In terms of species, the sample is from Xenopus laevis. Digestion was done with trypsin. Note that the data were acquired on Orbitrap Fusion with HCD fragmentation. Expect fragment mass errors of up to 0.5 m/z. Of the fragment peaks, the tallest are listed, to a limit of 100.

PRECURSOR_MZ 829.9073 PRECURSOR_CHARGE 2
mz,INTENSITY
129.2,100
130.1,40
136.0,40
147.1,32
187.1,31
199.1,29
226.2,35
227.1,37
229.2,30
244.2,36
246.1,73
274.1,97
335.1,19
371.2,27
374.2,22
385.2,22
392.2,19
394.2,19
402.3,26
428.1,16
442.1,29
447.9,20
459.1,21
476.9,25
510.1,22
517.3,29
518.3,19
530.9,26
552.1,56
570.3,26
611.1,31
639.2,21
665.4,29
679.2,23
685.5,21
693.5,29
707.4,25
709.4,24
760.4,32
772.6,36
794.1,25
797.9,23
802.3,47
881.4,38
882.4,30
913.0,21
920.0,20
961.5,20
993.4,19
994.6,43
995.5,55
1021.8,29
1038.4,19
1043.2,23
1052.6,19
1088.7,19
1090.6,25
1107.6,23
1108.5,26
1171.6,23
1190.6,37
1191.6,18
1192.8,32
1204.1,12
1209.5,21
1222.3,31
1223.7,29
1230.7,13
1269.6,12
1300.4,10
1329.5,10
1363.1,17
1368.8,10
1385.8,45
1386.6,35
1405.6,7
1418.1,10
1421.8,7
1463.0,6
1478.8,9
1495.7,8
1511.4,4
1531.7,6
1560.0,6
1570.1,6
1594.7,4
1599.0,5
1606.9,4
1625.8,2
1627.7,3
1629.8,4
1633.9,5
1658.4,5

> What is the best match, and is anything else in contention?
SWYDILNKESFEK
Confidence: very strong

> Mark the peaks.
129.2 (y1-H2O); 136.0 (Y immonium); 147.1 (y1); 246.1 (a2); 274.1 (b2); 510.1 (y4); 552.1 (b4); 639.2 (y5); 665.4 (b5); 693.5 (y11^2+); 760.4 (b6-H2O); 881.4 (y7); 994.6 (y8); 1090.6 (y9-NH3); 1107.6 (y9); 1385.8 (y11); 1386.6 (y11 M+1); 1495.7 (b12-NH3)

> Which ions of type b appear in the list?
b2, b4 and b5.

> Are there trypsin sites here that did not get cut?
1 altogether: after K8.

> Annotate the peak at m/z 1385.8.
It is y11 at m/z 1385.8: the last 11 residues (YDILNKESFEK), charge 1+.

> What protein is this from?
FACT complex subunit SPT16 (supt16h, Q9W603), residues 150 to 162.